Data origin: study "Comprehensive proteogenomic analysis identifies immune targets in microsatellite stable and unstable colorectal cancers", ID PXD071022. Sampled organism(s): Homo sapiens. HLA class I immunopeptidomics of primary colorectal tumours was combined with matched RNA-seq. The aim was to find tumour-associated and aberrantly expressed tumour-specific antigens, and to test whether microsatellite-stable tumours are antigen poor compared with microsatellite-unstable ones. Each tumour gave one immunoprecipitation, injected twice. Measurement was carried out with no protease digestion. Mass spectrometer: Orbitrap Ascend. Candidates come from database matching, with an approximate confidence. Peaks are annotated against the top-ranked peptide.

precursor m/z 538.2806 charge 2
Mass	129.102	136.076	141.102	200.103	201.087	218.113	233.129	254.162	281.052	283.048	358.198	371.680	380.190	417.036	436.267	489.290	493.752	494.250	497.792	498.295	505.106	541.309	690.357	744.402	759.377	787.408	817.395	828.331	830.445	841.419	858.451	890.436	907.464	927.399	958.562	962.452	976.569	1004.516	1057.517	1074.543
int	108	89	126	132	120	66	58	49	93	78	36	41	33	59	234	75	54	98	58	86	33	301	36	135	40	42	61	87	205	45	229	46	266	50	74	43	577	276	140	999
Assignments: 218.113 y2 +QA, 744.402 y7, 907.464 y8 +Y, 1004.516 y9 +P, 759.377 b7, 380.190 b7²⁺, 858.451 b8 +V, 493.752 b9²⁺ +Q, 200.103 y2-H2O, 201.087 y2-NH3, 890.436 y8-NH3, 494.250 y9-NH3²⁺, 371.680 b7-NH3²⁺, 841.419 b8-NH3, 141.102 a2, 136.076 imm Y
Candidate sequences:
* APYGKNQVQA (high)
Calculated monoisotopic mass: 1074.5458 Da
Precursor error: +0.8 ppm
Intensity explained: 33%
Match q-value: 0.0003
Source protein: DNA polymerase epsilon subunit 2 (POLE2, P56282)
Residues: 328-337
Organism: Homo sapiens
Measured neutral mass: 1074.547 Da
Residues whose order the peaks leave open: G4-Q7